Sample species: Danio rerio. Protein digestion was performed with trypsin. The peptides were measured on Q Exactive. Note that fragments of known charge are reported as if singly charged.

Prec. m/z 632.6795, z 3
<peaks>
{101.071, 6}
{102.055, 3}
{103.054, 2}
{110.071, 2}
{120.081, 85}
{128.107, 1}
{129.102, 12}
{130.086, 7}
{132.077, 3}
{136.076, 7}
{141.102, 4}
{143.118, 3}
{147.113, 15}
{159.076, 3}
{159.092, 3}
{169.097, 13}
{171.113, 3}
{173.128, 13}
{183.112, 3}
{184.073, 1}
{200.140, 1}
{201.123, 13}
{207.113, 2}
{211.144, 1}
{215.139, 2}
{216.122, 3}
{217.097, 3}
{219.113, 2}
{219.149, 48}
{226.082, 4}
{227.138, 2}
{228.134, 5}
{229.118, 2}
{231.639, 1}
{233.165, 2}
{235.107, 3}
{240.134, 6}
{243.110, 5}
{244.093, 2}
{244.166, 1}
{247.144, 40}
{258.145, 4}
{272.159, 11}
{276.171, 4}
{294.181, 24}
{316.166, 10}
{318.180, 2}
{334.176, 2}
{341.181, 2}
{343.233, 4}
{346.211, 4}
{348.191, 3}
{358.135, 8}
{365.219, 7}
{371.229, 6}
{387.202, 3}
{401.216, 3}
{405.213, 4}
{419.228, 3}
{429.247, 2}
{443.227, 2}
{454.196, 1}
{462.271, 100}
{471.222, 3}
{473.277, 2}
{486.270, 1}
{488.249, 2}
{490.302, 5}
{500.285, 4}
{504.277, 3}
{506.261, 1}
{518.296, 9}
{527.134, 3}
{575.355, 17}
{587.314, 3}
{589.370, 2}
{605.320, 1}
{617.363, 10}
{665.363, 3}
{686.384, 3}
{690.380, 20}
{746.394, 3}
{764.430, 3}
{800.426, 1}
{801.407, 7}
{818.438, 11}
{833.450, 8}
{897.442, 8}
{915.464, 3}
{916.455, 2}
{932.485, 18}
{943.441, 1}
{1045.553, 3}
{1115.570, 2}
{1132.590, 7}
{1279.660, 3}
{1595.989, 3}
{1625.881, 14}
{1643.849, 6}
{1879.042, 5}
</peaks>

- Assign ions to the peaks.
  * 462.271 = y4
* 120.081 = F immonium
* 219.149 = a2
* 247.144 = b2
* 294.181 = y2
* 690.380 = y6
* 932.485 = y8
* 575.355 = y5
* 147.113 = y1
* 201.123 = internal VT
* 169.097 = internal PA
* 173.128 = internal VT-CO
* 129.102 = y1-H2O
* 272.159 = internal TGL
* 818.438 = y7
* 617.363 = b6
* 316.166 = internal PAF
* 833.450 = b8-H2O
* 358.135 = internal NQD
* 1132.590 = y10
* 365.219 = y3
* 130.086 = y1-NH3
* 801.407 = y7-NH3
* 240.134 = internal VTG-H2O
* 371.229 = internal VTGL
* 101.071 = Q immonium
* 243.110 = internal NQ
* 228.134 = internal LN
* 258.145 = internal VTG
* 141.102 = internal PA-CO
* 405.213 = internal FVTG
* 346.211 = b3
* 276.171 = y2-H2O
* 348.191 = y3-NH3
* 183.112 = y3²⁺
* 1045.553 = y9
* 764.430 = b7
* 419.228 = internal TGLF
* 471.222 = internal LNQD
* 915.464 = y8-NH3
* 235.107 = internal FS
* 1279.660 = y11
* 504.277 = b5
* 159.076 = internal TG
* 171.113 = internal GL
* 217.097 = internal FS-H2O
* 143.118 = internal GL-CO
* 318.180 = internal GLF
* 589.370 = a6
* 207.113 = internal FS-CO
* 1115.570 = y10-NH3
* 429.247 = b4-H2O
* 219.113 = internal AF
* 443.227 = internal SLNQ
* 244.093 = internal QD
* 229.118 = internal DI
* 231.639 = y4²⁺
* 486.270 = b5-H2O
* 800.426 = y7-H2O
* 211.144 = internal IP
* 200.140 = internal LN-CO

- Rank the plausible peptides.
    VFVTGLFSLNQDIPAFK [high]

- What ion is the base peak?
  Ion: y4. m/z: 462.271. Corresponds to the last 4 residues (PAFK), charge 1+.

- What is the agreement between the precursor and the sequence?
  Calculated m/z: 632.6804; error: -1.4 ppm.

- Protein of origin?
  Exportin-1 (xpo1a, A0AC58FXK8), residues 996 to 1012.